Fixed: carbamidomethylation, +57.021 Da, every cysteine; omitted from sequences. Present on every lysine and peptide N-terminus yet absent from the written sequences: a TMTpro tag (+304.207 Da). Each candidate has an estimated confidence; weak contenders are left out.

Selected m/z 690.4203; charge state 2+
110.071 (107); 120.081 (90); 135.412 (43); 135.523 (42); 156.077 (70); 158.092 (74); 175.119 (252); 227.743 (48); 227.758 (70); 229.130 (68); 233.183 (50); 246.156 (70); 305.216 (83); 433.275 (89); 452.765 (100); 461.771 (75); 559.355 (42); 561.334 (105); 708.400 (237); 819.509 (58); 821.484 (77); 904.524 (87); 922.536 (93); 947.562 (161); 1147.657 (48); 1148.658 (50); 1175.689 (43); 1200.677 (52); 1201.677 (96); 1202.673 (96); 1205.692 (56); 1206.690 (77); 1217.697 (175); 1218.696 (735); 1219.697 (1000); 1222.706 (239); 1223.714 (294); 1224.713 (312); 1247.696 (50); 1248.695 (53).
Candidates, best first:
  QGAFITLVAR | 0.99
Mods: only the fixed ones | Elemental formula: C57[13C]7H107N15[15N]2O16 | Calculated monoisotopic mass: 1378.8257 Da | Precursor error: +0.2 ppm | Matched intensity: 28% | Protein match: 3-ketodihydrosphingosine reductase (KDSR, Q06136) | Residues the ladder does not order: G2-A3, L7-V8
Fragment annotation: 175.119 is y1, 708.400 is b4, 947.562 is y9, 561.334 is b3, 922.536 is b6, 120.081 is immonium F, 433.275 is b1, 904.524 is b6-H2O, 305.216 is intact tag, 821.484 is b5, 158.092 is y1-NH3, 246.156 is y2, 229.130 is y2-NH3, 819.509 is y7, 559.355 is y5

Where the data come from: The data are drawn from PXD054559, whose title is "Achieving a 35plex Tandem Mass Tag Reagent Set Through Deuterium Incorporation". Sampled organism(s): Homo sapiens. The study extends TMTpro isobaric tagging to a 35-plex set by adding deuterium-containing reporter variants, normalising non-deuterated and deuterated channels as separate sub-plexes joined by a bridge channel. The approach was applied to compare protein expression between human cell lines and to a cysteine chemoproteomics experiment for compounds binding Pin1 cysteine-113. Sample details: material: cells. Peptides were produced with trypsin as the protease. Fragmentation was done with HCD.